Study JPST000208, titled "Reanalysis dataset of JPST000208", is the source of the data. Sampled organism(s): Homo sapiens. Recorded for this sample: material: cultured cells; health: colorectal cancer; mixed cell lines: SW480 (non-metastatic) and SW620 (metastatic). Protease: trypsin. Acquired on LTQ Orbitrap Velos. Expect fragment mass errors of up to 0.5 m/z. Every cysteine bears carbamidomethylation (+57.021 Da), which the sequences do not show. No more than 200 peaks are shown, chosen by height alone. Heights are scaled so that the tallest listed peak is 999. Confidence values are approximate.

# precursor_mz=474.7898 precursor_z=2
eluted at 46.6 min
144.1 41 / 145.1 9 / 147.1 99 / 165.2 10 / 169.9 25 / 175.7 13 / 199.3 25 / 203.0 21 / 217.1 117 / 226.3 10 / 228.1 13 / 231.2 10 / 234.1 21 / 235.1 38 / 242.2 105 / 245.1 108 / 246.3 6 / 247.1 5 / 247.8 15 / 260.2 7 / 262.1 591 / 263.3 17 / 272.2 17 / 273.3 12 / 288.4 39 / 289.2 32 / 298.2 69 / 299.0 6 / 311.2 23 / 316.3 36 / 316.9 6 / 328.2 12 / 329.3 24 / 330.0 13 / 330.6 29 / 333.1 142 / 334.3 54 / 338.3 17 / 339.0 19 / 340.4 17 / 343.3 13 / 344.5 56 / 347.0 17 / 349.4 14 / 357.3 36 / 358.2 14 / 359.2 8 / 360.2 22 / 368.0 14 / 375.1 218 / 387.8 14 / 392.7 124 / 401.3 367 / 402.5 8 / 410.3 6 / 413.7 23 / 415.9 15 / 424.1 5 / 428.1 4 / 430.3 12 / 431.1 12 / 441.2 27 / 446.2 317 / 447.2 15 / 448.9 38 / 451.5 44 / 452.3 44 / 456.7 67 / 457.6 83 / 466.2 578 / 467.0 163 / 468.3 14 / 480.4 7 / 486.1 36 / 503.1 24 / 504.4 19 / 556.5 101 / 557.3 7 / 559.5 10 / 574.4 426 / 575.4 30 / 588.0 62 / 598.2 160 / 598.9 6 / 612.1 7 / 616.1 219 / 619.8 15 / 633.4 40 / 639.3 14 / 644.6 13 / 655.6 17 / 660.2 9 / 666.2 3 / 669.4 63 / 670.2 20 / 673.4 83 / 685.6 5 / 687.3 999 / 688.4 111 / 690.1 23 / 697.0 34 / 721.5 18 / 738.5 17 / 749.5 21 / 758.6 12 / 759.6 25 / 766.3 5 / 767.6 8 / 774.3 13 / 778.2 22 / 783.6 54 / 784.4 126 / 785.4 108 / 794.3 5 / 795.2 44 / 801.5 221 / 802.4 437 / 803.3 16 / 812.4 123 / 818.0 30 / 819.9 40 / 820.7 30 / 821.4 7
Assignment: FNIKLWK, tentative; alternatively FNLKLWK, tentative
The sequence fits with Ile and with Leu.
Assignments, assuming the first:
  147.1 y1
  234.1 a2
  245.1 b2-NH3
  262.1 b2
  333.1 y2
  375.1 b3
  401.3 y6++
  446.2 y3
  447.2 y3 13C
  466.2 precursor-H2O++
  503.1 b4
  574.4 y4
  575.4 y4 13C
  598.2 b5-H2O
  616.1 b5
  687.3 y5
  688.4 y5 13C
  784.4 b6-H2O or y6-NH3
  801.5 y6
  802.4 b6
  803.3 b6 13C